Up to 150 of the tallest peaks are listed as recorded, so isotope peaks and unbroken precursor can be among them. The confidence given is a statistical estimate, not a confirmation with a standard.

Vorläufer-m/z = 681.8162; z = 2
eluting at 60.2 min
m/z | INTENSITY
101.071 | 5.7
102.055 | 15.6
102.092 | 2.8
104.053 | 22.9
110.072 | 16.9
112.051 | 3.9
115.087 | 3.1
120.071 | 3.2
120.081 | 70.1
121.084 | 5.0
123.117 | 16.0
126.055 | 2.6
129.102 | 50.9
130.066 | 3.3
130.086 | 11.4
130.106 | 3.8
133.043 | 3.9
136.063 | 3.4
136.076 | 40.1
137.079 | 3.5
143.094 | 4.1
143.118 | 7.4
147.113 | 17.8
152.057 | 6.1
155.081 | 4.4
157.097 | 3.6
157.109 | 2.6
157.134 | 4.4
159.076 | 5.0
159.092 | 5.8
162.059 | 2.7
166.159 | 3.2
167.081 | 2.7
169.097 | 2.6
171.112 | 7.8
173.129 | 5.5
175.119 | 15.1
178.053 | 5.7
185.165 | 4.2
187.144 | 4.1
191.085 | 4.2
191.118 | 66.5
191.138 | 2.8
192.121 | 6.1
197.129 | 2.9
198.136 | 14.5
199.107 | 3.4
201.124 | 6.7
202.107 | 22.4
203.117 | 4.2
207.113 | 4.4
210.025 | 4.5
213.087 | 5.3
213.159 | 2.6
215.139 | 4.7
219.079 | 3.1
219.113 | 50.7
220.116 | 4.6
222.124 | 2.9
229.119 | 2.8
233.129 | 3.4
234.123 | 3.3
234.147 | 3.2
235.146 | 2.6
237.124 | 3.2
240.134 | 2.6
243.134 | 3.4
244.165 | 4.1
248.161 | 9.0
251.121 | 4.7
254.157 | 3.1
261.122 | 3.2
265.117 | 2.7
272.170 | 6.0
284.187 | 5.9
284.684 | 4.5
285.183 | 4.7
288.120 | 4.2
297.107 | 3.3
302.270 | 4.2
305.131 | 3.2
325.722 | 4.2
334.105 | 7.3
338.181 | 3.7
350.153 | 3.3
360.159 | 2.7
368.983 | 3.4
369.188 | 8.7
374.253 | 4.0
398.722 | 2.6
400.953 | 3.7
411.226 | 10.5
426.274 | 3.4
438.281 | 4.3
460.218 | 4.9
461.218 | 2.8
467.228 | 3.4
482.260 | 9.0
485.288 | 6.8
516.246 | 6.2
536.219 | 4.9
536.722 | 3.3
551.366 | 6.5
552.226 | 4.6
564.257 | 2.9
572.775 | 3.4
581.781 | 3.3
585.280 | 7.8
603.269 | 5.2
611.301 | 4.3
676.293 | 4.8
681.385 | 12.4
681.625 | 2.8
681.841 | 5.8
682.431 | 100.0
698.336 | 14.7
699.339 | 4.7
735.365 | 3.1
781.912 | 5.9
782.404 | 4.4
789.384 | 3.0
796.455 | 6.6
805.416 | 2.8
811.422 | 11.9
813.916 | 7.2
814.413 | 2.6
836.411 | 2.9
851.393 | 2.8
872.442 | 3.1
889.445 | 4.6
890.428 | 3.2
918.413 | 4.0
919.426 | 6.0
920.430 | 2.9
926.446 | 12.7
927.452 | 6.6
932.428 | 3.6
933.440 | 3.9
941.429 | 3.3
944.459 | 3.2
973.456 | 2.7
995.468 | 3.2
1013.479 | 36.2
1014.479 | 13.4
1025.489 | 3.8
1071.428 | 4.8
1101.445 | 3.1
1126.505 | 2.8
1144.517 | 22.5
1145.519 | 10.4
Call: AFMSDLSEAYTK [0.99]
PTMs: none | Error: +0.4 ppm | Explained intensity: 48% | Taxon: Ectocarpus siliculosus | Neutral mass: 1361.618 Da | Residues whose order the peaks leave open: A1-F2
Peak identities:
| m/z | ion |
|---|---|
| 102.055 | Imm-E |
| 104.053 | Imm-M |
| 120.081 | Imm-F |
| 121.084 | Imm-F isotope |
| 129.102 | y1-H2O |
| 130.086 | y1-NH3 |
| 130.106 | y1-H2O isotope |
| 136.076 | Imm-Y |
| 137.079 | Imm-Y isotope |
| 147.113 | y1 |
| 173.129 | LS-CO internal |
| 191.085 | MS-CO internal |
| 191.118 | a2 |
| 192.121 | a2 isotope |
| 201.124 | LS internal |
| 219.079 | MS internal |
| 219.113 | b2 |
| 220.116 | b2 isotope |
| 229.119 | DL internal |
| 237.124 | YT-CO internal |
| 248.161 | y2 |
| 265.117 | YT internal |
| 288.120 | SEA internal |
| 334.105 | MSD internal |
| 350.153 | b3 |
| 411.226 | y3 |
| 482.260 | y4 |
| 611.301 | y5 |
| 698.336 | y6 |
| 699.339 | y6 isotope |
| 811.422 | y7 |
| 926.446 | y8 |
| 927.452 | y8 isotope |
| 995.468 | y9-H2O |
| 1013.479 | y9 |
| 1014.479 | y9 isotope |
| 1126.505 | y10-H2O |
| 1144.517 | y10 |
| 1145.519 | y10 isotope |

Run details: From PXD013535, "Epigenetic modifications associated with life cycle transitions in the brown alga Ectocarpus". In terms of species, the sample is from Ectocarpus siliculosus. Conditions of this sample: strain: Ec32; material: histones from isolated nuclei; extract: acid-extracted histones, SDS-PAGE gel band, protease digest. Digestion was done with trypsin. The measurements used Q Exactive HF-X as the mass spectrometer and HCD for fragmentation.